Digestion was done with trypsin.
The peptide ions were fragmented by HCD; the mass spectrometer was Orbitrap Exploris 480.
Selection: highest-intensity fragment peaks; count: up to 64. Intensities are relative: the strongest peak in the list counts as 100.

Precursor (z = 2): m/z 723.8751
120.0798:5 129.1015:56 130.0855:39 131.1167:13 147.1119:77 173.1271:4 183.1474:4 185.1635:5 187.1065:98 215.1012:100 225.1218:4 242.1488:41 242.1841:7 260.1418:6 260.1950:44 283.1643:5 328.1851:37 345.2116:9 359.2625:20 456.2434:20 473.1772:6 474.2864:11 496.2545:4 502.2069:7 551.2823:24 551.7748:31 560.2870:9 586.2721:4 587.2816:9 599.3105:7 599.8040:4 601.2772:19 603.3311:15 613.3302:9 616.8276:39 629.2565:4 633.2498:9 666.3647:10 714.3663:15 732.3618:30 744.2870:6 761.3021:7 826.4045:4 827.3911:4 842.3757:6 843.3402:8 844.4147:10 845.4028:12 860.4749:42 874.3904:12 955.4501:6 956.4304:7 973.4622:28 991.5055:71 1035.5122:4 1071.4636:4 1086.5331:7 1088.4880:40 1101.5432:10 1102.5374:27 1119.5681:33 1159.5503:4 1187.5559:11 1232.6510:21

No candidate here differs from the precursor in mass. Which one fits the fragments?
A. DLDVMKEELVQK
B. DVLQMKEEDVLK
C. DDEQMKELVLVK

DVLQMKEEDVLK, option B. Matched b and y fragment ions: 2 for A, 21 for B and 4 for C.

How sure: firm
Interpreted peaks: {"y1-H2O": 129.1015, "y1-NH3": 130.0855, "y1": 147.1119, "a2": 187.1065, "b2": 215.1012, "int. LQ": 242.1488, "y2-H2O": 242.1841, "int. MK": 260.1418, "y2": 260.1950, "b3": 328.1851, "y3": 359.2625, "b4": 456.2434, "y4": 474.2864, "y8²⁺": 496.2545, "y9-H2O²⁺": 551.2823, "y9-NH3²⁺": 551.7748, "y9²⁺": 560.2870, "b5": 587.2816, "y5": 603.3311, "y10²⁺": 616.8276, "y11²⁺": 666.3647, "y6-H2O": 714.3663, "b7-H2O": 826.4045, "b7-NH3": 827.3911, "b7": 844.4147, "y7": 860.4749, "b8-H2O": 955.4501, "b8-NH3": 956.4304, "b8": 973.4622, "y8": 991.5055, "b9-NH3": 1071.4636, "b9": 1088.4880, "y9-H2O": 1101.5432, "y9-NH3": 1102.5374, "y9": 1119.5681, "b10": 1187.5559, "y10": 1232.6510}